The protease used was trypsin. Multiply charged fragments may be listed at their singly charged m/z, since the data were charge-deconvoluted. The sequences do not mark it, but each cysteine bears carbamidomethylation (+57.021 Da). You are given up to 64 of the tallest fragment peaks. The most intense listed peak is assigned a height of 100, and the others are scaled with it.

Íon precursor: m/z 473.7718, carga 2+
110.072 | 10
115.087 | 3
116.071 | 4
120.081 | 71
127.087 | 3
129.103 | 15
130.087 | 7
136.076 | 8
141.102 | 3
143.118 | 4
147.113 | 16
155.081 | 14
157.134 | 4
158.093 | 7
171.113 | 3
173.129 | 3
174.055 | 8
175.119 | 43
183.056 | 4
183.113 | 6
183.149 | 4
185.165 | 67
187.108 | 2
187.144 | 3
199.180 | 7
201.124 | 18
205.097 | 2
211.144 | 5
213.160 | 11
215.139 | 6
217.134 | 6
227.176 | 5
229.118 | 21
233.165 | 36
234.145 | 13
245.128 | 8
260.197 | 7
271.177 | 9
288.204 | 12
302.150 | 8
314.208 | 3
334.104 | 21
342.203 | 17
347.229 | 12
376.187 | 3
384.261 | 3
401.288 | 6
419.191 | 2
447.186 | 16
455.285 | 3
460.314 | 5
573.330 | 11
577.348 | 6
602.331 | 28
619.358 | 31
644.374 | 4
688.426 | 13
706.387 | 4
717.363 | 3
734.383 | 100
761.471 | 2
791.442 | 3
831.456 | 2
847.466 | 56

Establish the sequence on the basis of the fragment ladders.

With m/z 473.7718 and charge 2+, the precursor has a neutral mass of 945.529 Da.

From a start of water plus a proton (19.018), the y ions read from the C-terminal end:
y1 175.119: +156.101 = R
y2 288.204: +113.085 = L/I
y3 401.288: +113.084 = L/I
y(n) 619.358: +218.070 = possibly A + M(+15.99), or M + S (order not shown)
y(n) 734.383: +115.025 = D
y(n) 847.466: +113.083 = L/I
Last y -> MH+ (whole peptide): 99.07 = V

Sequence with mass gaps: VLD[gap 218.070]LLR. Each L may be isoleucine.

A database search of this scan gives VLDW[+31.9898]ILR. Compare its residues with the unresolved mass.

- W[+31.9898]: calculated 218.069, observed 218.070
Whole peptide: calculated 945.528 Da, measured 945.529.

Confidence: 90%
Assignments: 734.38 (y5), 185.17 (a2), 847.47 (y6), 175.12 (y1), 619.36 (y4), 602.33 (y4-NH3), 334.10 (int DW[+31.9898]), 229.12 (int LD), 201.12 (int LD-CO), 447.19 (int LDW[+31.9898]), 288.20 (y2), 213.16 (b2), 271.18 (y2-NH3), 158.09 (y1-NH3), 199.18 (int IL-CO), 401.29 (y3), 227.18 (int IL), 717.36 (y5-NH3), 384.26 (y3-NH3)